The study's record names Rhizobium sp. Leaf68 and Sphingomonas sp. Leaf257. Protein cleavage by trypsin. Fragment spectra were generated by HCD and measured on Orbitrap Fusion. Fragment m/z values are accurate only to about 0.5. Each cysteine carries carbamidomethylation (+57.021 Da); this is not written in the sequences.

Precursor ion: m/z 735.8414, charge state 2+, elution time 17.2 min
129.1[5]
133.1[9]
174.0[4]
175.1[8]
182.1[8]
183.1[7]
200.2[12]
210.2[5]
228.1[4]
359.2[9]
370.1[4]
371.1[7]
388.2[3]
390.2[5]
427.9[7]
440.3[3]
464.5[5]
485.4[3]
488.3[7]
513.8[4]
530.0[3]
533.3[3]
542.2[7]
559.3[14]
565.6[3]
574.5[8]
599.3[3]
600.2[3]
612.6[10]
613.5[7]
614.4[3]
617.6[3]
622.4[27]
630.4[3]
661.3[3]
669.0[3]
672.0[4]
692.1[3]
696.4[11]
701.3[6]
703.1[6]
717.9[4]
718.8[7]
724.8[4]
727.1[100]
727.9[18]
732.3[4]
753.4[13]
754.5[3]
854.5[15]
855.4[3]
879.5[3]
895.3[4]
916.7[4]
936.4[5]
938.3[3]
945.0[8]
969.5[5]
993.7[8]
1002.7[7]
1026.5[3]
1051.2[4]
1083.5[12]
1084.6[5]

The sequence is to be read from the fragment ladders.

Neutral mass 1469.668 Da (precursor m/z 735.8414, 2+).

Take water plus a proton (19.018) as the start and read the y series from the C-terminus:
y1 175.1: +156.1 = R
y3 359.2: +184.1 = possibly A + L/I, or P + S (order not shown)
y4 488.3: +129.1 = E
y5 559.3: +71.0 = A
y6 696.4: +137.1 = H
y7 753.4: +57.0 = G
y8 854.5: +101.1 = T
y9 969.5: +115.0 = D
y10 1026.5: +57.0 = G
y11 1083.5: +57.0 = G
The last y ion falls 387.2 short of MH+, which corresponds to a stretch that the mass alone does not identify

Beginning at a proton (1.007), read the b ions from the N-terminus:
b2 228.1: +227.1 = possibly A + R, or K/Q + V, or L/I + N (order not shown)
b3 388.2: +160.1 = C(+57.02)

From these steps alone: [227.1 Da]CGGDTGHAE[184.1 Da]R.

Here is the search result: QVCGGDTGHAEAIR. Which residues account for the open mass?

- QV: calculated 227.127, observed 227.1
- AI: calculated 184.121, observed 184.1
Peptide mass: 1469.668 Da (calculated).

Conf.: 99%
Peak assignments: prec-H2O^2 = 727.1; y12^2 = 622.4; y8 = 854.5; y5 = 559.3; y7 = 753.4; a2 = 200.2; y11 = 1083.5; y6 = 696.4; y3 = 359.2; y1 = 175.1; y4 = 488.3; b3-NH3 = 371.1; b7-NH3 = 701.3; y9 = 969.5; y11 13C = 1084.6; b2-H2O = 210.2; b2 = 228.1; b3-H2O = 370.1; y10^2 = 513.8; b9-NH3 = 895.3; y8 13C = 855.4; b6-NH3 = 600.2; y7 13C = 754.5; y10 = 1026.5; b6-H2O = 599.3; b3 = 388.2